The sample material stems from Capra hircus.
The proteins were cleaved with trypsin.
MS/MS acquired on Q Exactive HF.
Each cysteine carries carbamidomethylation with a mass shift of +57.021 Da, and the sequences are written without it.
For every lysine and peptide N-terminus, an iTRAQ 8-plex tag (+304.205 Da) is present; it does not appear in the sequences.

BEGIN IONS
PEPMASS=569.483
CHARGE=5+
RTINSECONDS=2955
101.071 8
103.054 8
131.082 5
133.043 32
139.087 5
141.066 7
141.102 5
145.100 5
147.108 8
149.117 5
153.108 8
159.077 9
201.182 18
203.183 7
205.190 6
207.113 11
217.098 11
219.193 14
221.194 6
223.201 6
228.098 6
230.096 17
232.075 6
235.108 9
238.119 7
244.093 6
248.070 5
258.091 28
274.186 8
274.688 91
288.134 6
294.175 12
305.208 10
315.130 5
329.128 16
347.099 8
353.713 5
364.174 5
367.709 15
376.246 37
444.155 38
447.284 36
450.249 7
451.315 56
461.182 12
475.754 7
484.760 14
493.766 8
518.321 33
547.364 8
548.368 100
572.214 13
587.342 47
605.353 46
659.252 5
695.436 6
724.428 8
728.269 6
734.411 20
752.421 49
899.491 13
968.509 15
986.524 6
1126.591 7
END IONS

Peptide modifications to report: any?
No, none.

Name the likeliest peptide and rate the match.
AAASFFSASCVPCADQSSFPK
Conf.: very strong

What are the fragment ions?
451.32 → y1+
548.37 → y2+
274.69 → y2++
695.44 → y3+
376.25 → b1+
447.28 → b2+
518.32 → b3+
605.35 → b4+
752.42 → b5+
899.49 → b6+
986.52 → b7+
587.34 → b4-H2O+
734.41 → b5-H2O+
968.51 → b7-H2O+
724.43 → a5+
131.08 → AS-CO internal
141.07 → AS-H2O internal
159.08 → AS internal
207.11 → SF-CO internal
217.10 → SF-H2O internal
230.10 → PC-CO internal
232.08 → CA internal
235.11 → SF internal
244.09 → DQ internal
248.07 → SC internal
258.09 → PC internal
315.13 → ADQ internal
329.13 → PCA internal
347.10 → CAD internal
444.16 → PCAD internal
572.21 → PCADQ internal
101.07 → Imm-Q
133.04 → Imm-C(cam)
305.21 → cleaved tag

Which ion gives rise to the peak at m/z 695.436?
The peak at m/z 695.436 is the ion y3+, which here means the last 3 residues (FPK), charge 1+.

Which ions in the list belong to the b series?
b1, b2, b3, b4, b5, b6 and b7.